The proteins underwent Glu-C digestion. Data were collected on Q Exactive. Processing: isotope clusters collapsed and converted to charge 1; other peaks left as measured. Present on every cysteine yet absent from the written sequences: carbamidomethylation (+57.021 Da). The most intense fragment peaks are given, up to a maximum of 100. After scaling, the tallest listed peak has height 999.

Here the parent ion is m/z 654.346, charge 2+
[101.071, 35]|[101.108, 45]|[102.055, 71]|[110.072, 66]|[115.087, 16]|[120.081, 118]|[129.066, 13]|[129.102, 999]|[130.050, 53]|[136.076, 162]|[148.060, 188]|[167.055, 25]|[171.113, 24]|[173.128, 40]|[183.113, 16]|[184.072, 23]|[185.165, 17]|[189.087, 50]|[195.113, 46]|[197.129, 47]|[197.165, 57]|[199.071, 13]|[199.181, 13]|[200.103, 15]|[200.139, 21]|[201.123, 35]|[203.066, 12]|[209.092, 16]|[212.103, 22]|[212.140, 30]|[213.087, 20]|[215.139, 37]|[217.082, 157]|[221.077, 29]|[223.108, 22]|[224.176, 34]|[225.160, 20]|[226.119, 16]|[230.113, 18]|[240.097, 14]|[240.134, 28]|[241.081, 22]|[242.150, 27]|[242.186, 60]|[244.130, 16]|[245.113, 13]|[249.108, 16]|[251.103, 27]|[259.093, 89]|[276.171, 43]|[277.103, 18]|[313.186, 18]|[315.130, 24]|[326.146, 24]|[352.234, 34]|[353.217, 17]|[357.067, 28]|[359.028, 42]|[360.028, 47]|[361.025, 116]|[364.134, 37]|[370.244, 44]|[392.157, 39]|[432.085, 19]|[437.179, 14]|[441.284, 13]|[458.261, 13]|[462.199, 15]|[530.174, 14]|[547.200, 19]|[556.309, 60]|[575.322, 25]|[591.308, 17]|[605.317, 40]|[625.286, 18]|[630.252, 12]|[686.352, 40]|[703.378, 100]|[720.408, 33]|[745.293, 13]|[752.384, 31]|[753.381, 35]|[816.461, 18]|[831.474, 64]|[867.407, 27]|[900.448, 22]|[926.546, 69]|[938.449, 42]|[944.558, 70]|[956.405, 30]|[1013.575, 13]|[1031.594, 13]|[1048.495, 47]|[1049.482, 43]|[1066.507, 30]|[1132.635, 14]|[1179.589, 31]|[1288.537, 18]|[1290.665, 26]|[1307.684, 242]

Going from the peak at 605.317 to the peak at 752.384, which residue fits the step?
The gap is 147.067, which matches phenylalanine (F), residue mass 147.068.

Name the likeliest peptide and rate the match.
#1 KLQADFKISEE: 0.99

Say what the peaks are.
Imm-Q 101.07, a1 101.11, Imm-E 102.06, Imm-F 120.08, y1-H2O 130.05, y1 148.06, b2-H2O 224.18, b2-NH3 225.16, b2 242.19, y2-H2O 259.09, y2 277.10, internal LQA 313.19, internal QAD 315.13, b3-H2O 352.23, b3-NH3 353.22, y3 364.13, b3 370.24, b4 441.28, internal KISE 458.26, internal QADF 462.20, b5 556.31, y5 605.32, b6-NH3 686.35, b6 703.38, y6 752.38, b7 831.47, y7 867.41, b8-H2O 926.55, y8 938.45, b8 944.56, b9-H2O 1013.58, b9 1031.59, y9-H2O 1048.50, y9-NH3 1049.48, y9 1066.51, y10 1179.59, p 1307.68

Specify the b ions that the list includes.
b2, b3, b4, b5, b6, b7, b8 and b9.

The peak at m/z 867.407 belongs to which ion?
The signal at m/z 867.407 corresponds to y7, namely the last 7 residues (DFKISEE), charge 1+.

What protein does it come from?
Tyrosine--tRNA ligase, cytoplasmic (YARS1, P54577), residues 490 to 500.